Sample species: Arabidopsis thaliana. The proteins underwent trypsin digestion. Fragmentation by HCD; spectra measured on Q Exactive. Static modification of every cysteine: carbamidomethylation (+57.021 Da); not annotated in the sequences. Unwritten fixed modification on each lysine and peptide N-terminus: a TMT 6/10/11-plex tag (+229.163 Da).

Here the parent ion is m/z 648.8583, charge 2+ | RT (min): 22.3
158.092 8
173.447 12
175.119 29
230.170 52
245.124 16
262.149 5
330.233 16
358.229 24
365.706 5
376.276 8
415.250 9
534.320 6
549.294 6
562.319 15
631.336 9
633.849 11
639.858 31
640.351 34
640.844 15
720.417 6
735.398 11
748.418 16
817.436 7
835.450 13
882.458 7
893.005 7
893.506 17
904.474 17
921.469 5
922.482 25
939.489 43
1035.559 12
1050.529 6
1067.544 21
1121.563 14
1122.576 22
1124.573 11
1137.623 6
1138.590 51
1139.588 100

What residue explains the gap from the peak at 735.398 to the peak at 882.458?
The gap amounts to 147.060; the matching residue is phenylalanine (F) at residue mass 147.068.

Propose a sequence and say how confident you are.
{"QGFSVSSLSR": "almost certain"}

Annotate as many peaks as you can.
tag ion 230.170, y(9) 939.489, p-NH3(2+) 640.351, p-H2O(2+) 639.858, y(1) 175.119, b(7) 922.482, b(1) 358.229, b(7)-H2O 904.474, b(5) 748.418, a(1) 330.233, y(2)-NH3 245.124, b(3) 562.319, b(6) 835.450, b(8) 1035.559, y(7) 735.398, b(4)-H2O 631.336, b(2) 415.250, y(1)-NH3 158.092, b(6)-H2O 817.436, y(8) 882.458, y(5) 549.294, a(3) 534.320, y(9)-H2O 921.469, y(2) 262.149

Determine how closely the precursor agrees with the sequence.
From the calculated m/z, 648.8591, an error of -1.2 ppm follows.

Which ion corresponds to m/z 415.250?
m/z 415.250 is labelled b(2), which refers to the first 2 residues (QG), charge 1+.

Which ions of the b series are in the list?
b1, b2, b3, b5, b6, b7 and b8.

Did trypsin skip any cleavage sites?
Zero.